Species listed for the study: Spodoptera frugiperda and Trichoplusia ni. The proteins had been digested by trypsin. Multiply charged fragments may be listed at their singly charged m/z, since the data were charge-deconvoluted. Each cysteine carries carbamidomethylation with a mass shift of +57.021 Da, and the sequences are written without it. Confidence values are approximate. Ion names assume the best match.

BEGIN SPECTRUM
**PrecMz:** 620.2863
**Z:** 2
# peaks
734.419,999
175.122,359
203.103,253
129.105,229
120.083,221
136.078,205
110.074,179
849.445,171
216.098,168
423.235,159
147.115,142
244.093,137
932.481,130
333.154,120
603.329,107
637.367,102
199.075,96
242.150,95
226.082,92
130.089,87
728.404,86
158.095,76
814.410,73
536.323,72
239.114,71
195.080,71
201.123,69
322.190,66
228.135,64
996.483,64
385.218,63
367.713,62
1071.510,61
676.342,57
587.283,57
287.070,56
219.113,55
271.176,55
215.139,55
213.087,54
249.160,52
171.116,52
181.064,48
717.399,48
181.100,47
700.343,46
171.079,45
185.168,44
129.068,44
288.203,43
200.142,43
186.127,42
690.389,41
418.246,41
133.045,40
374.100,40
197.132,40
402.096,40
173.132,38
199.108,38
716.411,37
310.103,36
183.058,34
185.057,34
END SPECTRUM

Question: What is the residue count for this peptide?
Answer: 10 residues in total.

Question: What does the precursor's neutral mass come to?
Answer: That works out to 1238.558 Da: (m/z − 1.00728) × 2.

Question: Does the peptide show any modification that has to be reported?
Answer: Yes (oxidation on M3).

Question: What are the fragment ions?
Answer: 120.08 is F immonium; 158.10 is y1-NH3; 199.11 is internal PT; 213.09 is internal DP; 215.14 is internal TL; 216.10 is a2; 226.08 is b2-H2O; 244.09 is b2; 322.19 is y2; 367.71 is y6^2; 374.10 is b3-NH3; 423.24 is y3; 536.32 is y4; 637.37 is y5; 716.41 is y6-H2O; 717.40 is y6-NH3; 734.42 is y6; 849.45 is y7; 932.48 is y8-CH4SO; 996.48 is y8

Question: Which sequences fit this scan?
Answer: NEM[Oxidation]DPTLTFR
Match confidence: 0.99
Also possible: -

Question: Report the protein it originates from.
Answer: Succinate dehydrogenase [ubiquinone] iron-sulfur subunit, mitochondrial (LOC118270413, A0A9R0EL03, Spodoptera frugiperda), residues 69 to 78; the same sequence is also encoded elsewhere (other genes: 1).

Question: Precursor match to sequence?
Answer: The error is -1.7 ppm, given a calculated m/z of 620.2873.

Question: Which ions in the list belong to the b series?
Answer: b2.

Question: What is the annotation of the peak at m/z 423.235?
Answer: It is y3 at m/z 423.235: the last 3 residues (TFR), charge 1+.